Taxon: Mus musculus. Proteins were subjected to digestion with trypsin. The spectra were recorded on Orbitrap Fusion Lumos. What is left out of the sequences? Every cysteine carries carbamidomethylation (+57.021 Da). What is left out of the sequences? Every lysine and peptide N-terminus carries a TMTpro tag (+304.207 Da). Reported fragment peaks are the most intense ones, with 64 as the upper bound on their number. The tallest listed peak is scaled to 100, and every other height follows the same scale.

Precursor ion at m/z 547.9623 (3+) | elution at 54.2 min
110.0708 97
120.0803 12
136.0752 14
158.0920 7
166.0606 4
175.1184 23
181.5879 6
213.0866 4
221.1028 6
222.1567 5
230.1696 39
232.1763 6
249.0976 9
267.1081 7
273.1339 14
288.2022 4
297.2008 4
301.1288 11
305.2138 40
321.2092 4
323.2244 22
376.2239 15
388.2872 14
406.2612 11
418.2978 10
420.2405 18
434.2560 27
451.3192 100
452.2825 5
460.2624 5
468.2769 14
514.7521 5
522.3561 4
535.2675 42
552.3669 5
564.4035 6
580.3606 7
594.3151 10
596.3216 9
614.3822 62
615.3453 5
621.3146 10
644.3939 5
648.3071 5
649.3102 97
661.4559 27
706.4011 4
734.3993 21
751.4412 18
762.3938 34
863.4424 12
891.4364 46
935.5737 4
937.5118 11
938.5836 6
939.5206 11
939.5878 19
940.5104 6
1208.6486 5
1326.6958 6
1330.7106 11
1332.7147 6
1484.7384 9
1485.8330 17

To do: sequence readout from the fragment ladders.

Converting the precursor at m/z 547.9623 (3+) to neutral mass gives 1640.865 Da.

y ions: C-terminus first, starting mass water plus a proton (19.018):
y1 451.3192: +432.3014 = K(+304.21)
y2 614.3822: +163.0630 = Y
y3 751.4412: +137.0590 = H
How far from the last y ion to MH+? 890.43 = unidentified residues

b series, reading in from the N-terminus, initial value a proton (1.007):
b1 420.2405: +419.2332 = D with the terminal +304.21
b2 535.2675: +115.0270 = D
b3 649.3102: +114.0427 = N
b4 762.3938: +113.0836 = L/I
b5 891.4364: +129.0426 = E
MH+ less water exceeds the last b ion by 732.43, corresponding to unidentified residues

The match is DDNLEHYK (calculated mass 1640.866 Da). Telling L from I takes more than these masses.

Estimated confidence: firm
Peak annotations: 451.3192 y1, 110.0708 imm(H), 649.3102 b3, 614.3822 y2, 891.4364 b5, 535.2675 b2, 305.2138 tag ion, 762.3938 b4, 734.3993 a4, 420.2405 b1, 751.4412 y3, 376.2239 y3 2+, 273.1339 int HY-CO, 136.0752 imm(Y), 863.4424 a5, 301.1288 int HY, 621.3146 a3, 249.0976 int EH-H2O, 267.1081 int EH, 514.7521 b6 2+